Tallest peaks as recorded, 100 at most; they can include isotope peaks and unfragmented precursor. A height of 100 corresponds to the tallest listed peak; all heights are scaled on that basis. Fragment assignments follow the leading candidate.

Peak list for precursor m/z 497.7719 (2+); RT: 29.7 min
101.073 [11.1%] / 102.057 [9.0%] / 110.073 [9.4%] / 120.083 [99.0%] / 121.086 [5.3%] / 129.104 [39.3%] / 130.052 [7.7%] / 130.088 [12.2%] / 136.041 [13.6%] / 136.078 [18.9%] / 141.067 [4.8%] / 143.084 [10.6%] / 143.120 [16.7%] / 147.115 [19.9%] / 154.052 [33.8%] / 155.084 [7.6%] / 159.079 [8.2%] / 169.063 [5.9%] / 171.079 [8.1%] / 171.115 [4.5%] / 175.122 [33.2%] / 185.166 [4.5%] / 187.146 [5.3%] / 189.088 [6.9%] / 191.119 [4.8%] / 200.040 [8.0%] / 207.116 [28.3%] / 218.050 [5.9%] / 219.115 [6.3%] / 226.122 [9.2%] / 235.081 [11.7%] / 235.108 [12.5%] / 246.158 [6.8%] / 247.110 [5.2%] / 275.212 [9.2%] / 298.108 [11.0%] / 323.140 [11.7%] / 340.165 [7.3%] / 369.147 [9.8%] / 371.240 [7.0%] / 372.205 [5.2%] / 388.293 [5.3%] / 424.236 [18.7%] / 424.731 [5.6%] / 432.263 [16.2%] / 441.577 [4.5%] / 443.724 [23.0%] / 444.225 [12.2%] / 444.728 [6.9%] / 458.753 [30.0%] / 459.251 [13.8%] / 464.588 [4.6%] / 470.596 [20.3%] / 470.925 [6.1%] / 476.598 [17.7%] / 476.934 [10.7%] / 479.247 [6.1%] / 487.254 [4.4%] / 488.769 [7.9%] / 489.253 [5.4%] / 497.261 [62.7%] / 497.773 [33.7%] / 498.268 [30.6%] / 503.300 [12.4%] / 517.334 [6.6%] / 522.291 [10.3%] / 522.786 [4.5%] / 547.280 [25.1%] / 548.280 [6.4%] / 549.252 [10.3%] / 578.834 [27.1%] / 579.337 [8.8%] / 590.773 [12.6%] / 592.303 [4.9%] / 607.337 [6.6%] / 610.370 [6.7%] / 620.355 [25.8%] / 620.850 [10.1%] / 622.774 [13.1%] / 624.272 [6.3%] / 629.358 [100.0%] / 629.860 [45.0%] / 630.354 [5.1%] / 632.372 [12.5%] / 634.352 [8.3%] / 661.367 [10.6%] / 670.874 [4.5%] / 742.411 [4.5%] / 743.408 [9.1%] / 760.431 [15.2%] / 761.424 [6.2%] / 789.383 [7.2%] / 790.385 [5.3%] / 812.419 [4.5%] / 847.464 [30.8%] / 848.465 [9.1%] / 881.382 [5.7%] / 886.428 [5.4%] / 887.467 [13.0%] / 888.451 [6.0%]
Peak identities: 120.083 Imm-F; 129.104 y1-H2O; 497.773 p++; 847.464 y7; 207.116 a2; 147.115 y1; 424.236 y7++; 760.431 y6; 632.372 y5; 235.108 b2; 130.088 y1-NH3; 101.073 Imm-Q; 275.212 y2; 743.408 y6-NH3; 848.465 y7 M+1; 102.057 Imm-E; 488.769 p-H2O++; 489.253 p-NH3++; 121.086 Imm-F M+1; 388.293 y3; 372.205 y6-NH3++; 742.411 y6-H2O
Top hit: FSQDEIKK, probability 99%
PTMs: none
Matched intensity: 29%
Cleavages seen: 6 of 7
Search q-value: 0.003
Measured neutral mass: 993.529 Da
Cleavage: one end was not made by the enzyme

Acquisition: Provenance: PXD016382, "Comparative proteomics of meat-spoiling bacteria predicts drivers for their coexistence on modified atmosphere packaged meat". Sample details: material: bacterial cells; medium: meat simulation medium; time: exponential growth phase. Digestion was done with trypsin. Setup: Q Exactive HF-X, HCD.